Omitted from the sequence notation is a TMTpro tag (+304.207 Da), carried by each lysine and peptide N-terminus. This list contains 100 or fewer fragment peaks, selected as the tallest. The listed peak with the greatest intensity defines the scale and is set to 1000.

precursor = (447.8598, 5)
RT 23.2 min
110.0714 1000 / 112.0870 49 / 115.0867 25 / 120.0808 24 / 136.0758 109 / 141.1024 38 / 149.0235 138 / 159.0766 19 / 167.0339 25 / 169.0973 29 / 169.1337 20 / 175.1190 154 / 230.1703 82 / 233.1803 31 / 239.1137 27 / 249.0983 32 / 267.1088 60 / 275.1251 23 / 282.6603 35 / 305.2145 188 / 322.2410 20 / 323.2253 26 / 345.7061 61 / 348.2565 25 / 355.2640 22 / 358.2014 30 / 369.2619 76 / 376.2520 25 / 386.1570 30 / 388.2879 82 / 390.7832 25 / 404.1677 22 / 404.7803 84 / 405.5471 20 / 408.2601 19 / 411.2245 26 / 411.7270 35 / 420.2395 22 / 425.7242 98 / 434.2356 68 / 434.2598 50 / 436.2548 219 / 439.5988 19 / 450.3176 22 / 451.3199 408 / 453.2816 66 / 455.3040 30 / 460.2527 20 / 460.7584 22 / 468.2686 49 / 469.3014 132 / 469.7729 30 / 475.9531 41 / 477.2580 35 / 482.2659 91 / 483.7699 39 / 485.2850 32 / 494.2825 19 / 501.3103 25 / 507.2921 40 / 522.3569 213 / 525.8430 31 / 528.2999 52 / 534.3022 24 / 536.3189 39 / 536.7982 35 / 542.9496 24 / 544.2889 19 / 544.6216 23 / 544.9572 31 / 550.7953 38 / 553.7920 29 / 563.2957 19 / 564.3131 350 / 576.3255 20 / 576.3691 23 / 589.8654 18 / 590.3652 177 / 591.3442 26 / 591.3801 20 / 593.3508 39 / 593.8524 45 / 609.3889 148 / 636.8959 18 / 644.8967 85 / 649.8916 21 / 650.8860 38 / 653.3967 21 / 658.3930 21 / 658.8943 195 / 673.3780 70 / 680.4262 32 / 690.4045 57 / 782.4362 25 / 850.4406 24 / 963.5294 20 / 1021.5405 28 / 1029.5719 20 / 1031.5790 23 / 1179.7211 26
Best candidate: KAEIEHHEMAK
How sure: 0.99
PTMs: only the fixed ones | Calculated monoisotopic mass: 2234.2663 Da | Matched intensity: 43% | Cleavages seen: 10 of 10 | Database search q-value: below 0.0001 | Source protein: Protein polybromo-1 (PBRM1, Q86U86) | Residues: 284-294 | Species: Homo sapiens
Fragment ions: 110.0714 is imm. H | 305.2145 is tag ion | 369.2619 is b1++ | 386.1570 is int EHH-H2O | 404.1677 is int EHH | 404.7803 is b2++ | 439.5988 is b6+++ | 451.3199 is y1 | 460.2527 is y5++ | 460.7584 is y5++ isotope | 469.3014 is b3++ | 485.2850 is b7+++ | 522.3569 is y2 | 525.8430 is b4++ | 528.2999 is b8+++ | 590.3652 is b5++ | 649.8916 is b6-H2O++ | 653.3967 is y3 | 658.8943 is b6++ | 782.4362 is y4 | 1179.7211 is b5

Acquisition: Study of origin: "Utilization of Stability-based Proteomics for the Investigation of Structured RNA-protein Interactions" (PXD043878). In terms of species, the sample is from Homo sapiens. Digestion was done with trypsin. Acquired on Orbitrap Exploris 480 with HCD.